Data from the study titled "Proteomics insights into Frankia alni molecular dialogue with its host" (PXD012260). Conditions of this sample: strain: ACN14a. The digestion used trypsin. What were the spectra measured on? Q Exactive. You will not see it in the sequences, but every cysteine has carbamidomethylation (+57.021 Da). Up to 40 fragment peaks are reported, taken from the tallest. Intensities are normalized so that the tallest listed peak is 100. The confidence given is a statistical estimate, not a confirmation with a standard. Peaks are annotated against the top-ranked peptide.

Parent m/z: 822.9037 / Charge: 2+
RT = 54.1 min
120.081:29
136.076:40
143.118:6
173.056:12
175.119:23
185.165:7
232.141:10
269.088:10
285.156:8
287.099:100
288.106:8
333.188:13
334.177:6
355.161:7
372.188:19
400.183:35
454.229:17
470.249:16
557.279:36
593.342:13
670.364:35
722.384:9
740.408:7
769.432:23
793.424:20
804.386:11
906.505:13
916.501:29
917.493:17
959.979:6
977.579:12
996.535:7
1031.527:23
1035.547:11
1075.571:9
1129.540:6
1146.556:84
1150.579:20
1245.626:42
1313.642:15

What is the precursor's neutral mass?
The expression (m/z − 1.00728) × 2 evaluates to 1643.793 Da.

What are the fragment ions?
175.119,y1 +R
232.141,y2 +G
333.188,y3 +T
470.249,y4 +H
557.279,y5 +S
670.364,y6 +L
769.432,y7 +V
916.501,y8 +F
1031.527,y9 +D
1146.556,y10 +D
1245.626,y11 +V
173.056,b2 +DG
287.099,b3 +N
400.183,b4 +L
269.088,b3-H2O
372.188,a4
285.156,internal GNL
120.081,imm F

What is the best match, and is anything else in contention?
DGNLVDDFVLSHTGR
How sure: 99%
Not ruled out: none close

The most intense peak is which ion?
Peak m/z 287.099 -> b3: the first 3 residues (DGN), charge 1+.